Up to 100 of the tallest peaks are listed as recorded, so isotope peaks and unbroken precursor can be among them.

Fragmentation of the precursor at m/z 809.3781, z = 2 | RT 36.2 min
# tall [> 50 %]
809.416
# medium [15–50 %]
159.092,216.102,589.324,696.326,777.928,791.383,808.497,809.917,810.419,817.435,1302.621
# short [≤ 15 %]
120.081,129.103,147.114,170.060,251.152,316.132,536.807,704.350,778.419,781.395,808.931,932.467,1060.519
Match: WENQQDLDAEELK (confidence 0.99)
Modified residues: none
Backbone bonds with an ion: 7 of 12
Species: Saccharomyces cerevisiae
Order not fixed by the main ion series: W1-E2, N3-Q4, A9-L12
What each peak is: 129.103 y1-H2O, 147.114 y1, 159.092 imm(W), 316.132 b2, 589.324 y5, 704.350 y6, 817.435 y7, 932.467 y8, 1060.519 y9, 1302.621 y11

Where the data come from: Source organism: Saccharomyces cerevisiae. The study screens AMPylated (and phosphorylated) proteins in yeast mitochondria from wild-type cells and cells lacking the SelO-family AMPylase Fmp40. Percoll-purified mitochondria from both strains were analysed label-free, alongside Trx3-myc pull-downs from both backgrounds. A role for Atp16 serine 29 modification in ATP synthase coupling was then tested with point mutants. Conditions of this sample: material: mitochondria; genotype: fmp40 deletion; method: Orbitrap Exploris 480, DDA positive mode. The sample was digested using trypsin. Fragmented by HCD.